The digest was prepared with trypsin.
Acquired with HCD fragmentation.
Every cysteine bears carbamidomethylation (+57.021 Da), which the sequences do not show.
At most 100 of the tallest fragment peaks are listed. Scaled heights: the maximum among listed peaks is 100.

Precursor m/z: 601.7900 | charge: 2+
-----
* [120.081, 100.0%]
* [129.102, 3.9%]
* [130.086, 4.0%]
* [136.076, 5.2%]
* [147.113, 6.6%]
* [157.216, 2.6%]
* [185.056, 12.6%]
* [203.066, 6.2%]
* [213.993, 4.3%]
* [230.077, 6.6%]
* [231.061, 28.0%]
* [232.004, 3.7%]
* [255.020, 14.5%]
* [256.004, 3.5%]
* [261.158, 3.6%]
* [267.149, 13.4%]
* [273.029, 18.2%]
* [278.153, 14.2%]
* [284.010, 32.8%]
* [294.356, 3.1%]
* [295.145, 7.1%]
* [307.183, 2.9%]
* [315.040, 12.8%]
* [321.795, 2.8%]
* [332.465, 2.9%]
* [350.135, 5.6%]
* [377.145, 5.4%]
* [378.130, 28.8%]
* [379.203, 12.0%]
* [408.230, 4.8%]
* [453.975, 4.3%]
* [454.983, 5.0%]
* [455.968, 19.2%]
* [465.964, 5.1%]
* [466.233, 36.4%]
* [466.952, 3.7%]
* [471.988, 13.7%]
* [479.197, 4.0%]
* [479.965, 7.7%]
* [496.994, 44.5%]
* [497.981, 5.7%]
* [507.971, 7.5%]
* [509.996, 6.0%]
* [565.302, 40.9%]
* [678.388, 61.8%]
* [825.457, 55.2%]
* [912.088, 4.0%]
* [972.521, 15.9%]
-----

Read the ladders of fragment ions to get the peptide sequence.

Neutral precursor mass: 1201.565 Da, from m/z 601.7900 at charge 2+.

y fragments, read from the C-terminus, starting with one water and one proton (19.018):
y1 147.113: +128.095 = K
y2 278.153: +131.040 = M
y3 379.203: +101.050 = T
y4 466.233: +87.030 = S
y5 565.302: +99.069 = V
y6 678.388: +113.086 = L/I
y7 825.457: +147.069 = F
y8 972.521: +147.064 = F
The gap from the last y ion to the whole peptide (MH+) is 230.05, which corresponds to maybe D + D

Here is the b series, read from the N-terminus and starting from a proton (1.007):
b2 231.061: +230.054 = maybe D + D
b3 378.130: +147.069 = F

Combined: {230.054}FFLVSTMK. These steps give only the mass of each gap. L is written for L/I.

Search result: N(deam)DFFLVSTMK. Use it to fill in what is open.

The gap of 230.054 is N(deam)D, calculated 230.054.
Peptide mass: 1201.569 Da (calculated).

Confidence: 0.99
Matched peaks: 120.081 = imm(F) | 678.388 = y6 | 825.457 = y7 | 565.302 = y5 | 466.233 = y4 | 378.130 = b3 | 231.061 = b2 | 972.521 = y8 | 278.153 = y2 | 267.149 = int(FF-28) | 379.203 = y3 | 295.145 = int(FF) | 147.113 = y1 | 203.066 = a2 | 350.135 = a3 | 408.230 = int(FFL) | 130.086 = y1-17 | 129.102 = y1-18 | 261.158 = int(FL)